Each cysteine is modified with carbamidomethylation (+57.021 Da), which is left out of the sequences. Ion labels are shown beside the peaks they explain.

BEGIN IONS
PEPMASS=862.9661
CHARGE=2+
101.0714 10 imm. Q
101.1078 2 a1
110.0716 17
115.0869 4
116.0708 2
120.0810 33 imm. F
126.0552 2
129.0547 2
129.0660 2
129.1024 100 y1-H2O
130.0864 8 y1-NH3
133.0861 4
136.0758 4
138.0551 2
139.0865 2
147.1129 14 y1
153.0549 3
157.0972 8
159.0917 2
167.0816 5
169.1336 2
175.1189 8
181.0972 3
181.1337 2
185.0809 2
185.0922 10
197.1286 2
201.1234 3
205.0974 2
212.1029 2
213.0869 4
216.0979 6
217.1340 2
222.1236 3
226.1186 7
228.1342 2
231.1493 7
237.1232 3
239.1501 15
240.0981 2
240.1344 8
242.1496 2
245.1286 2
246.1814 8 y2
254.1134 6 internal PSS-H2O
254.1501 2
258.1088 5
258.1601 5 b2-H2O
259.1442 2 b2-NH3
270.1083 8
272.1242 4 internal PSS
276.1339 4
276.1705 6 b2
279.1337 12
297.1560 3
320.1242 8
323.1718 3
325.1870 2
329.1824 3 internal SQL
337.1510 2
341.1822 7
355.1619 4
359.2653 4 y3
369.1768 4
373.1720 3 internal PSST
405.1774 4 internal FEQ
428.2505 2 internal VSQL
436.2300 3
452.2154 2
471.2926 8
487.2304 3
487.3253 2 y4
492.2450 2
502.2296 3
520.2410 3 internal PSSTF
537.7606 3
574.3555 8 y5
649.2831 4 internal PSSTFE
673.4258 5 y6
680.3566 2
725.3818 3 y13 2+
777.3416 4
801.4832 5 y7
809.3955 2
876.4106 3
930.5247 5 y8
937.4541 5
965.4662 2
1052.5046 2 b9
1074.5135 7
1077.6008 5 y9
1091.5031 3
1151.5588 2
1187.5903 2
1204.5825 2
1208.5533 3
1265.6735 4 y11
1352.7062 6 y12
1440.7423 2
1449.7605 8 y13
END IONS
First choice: KFPSSTFEQVSQLVK 99%
Backbone bonds with an ion: 12 of 14
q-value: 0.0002
Protein match: Vitamin D-binding protein (Gc, P04276)
Residues: 51-65

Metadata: Sample species: Rattus norvegicus. Conditions of this sample: method: nanoLC-MS/MS, data-dependent acquisition, label-free. Protein digestion was performed with trypsin.